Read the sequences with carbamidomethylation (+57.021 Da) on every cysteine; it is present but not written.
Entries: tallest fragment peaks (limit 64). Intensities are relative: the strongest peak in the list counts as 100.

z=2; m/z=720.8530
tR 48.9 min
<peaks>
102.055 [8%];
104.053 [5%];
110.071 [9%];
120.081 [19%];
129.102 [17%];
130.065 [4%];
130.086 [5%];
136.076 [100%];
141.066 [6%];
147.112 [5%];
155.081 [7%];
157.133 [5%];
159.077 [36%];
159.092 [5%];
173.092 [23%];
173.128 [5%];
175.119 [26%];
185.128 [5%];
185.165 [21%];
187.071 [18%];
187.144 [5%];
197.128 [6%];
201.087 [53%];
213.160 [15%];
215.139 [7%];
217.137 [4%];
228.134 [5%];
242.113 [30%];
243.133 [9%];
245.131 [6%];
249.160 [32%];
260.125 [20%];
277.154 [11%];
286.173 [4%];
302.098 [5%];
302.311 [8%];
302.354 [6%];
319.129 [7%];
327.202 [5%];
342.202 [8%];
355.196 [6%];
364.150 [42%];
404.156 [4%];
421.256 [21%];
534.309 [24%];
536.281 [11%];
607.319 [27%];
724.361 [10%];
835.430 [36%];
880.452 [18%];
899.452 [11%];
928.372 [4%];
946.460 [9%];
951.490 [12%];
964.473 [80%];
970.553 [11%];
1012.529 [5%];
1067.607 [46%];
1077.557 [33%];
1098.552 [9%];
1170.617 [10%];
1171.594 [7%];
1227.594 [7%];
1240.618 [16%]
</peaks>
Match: AEYIEDIADFVR (0.99)
Mods: none
Backbone bonds with an ion: 8 of 11
Precursor neutral mass: 1439.691 Da
Order not shown by the fragments: A1-E2, D6-I7, F10-V11
Peaks accounted for:
* 102.055 = imm. E
* 120.081 = imm. F
* 136.076 = imm. Y
* 157.133 = internal-IA-CO
* 159.077 = internal-AD-CO
* 173.092 = a2+
* 175.119 = y1+
* 185.128 = internal-IA
* 187.071 = internal-AD
* 201.087 = b2+
* 215.139 = internal-IE-CO
* 243.133 = internal-IE
* 249.160 = internal-YI-CO
* 277.154 = internal-YI
* 364.150 = b3+
* 421.256 = y3+
* 536.281 = y4+
* 607.319 = y5+
* 835.430 = y7+
* 946.460 = y8-H2O+
* 964.473 = y8+
* 1077.557 = y9+
* 1240.618 = y10+

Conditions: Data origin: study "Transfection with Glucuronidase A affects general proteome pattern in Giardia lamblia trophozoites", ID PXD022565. The origin of the sample is Giardia duodenalis assemblage B. Sample details: strain: WBC6; material: trophozoites; genotype: wild type (untransfected); medium: modified TYI-S-33. The sample was digested using trypsin. The spectra come from Q Exactive HF, and fragmentation was by HCD.